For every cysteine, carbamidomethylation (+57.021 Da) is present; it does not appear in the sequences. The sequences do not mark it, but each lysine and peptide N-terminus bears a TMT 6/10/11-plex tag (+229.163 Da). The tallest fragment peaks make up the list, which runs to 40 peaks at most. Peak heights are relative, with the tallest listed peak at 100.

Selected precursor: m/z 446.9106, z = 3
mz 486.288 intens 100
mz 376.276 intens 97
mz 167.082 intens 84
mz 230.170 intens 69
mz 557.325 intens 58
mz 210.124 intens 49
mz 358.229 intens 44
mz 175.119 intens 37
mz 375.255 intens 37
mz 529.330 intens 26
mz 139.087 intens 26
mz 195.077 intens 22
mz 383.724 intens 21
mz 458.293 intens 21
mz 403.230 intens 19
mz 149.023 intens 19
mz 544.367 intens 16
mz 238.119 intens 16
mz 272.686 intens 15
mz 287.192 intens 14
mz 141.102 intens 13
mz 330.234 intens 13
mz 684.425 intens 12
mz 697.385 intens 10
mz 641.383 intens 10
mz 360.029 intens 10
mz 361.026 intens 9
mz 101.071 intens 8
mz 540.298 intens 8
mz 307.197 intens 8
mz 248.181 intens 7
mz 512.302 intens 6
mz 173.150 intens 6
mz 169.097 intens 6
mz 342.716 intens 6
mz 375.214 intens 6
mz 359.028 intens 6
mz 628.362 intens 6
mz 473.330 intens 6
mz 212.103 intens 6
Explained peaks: 486.288 [b3], 376.276 [y1], 230.170 [intact tag], 557.325 [b4], 358.229 [b2], 529.330 [a4], 458.293 [a3], 544.367 [y3], 272.686 [y3++], 287.192 [b1], 141.102 [int(PA-CO)], 330.234 [a2], 684.425 [y5-H3PO4], 697.385 [b6-H3PO4], 101.071 [Q immonium], 540.298 [b4-NH3], 307.197 [y4-H3PO4++], 169.097 [int(PA)], 342.716 [y5-H3PO4++], 628.362 [b5]
Interpretation: GAQAAS(+79.97)PAK [near certain]
Modifications: phosphorylation on S6
Molecular formula: C49[13C]8H98N13[15N]2O19P
Bonds covered: 7 of 8
Precursor neutral mass: 1337.710 Da

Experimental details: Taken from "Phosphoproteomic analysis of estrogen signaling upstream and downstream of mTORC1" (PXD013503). Biological source: Homo sapiens. Experimental condition: strain: MCF-7; material: cells; mixed conditions: estrogen; estrogen plus rapamycin. Tandem mass spectra were obtained on Q Exactive.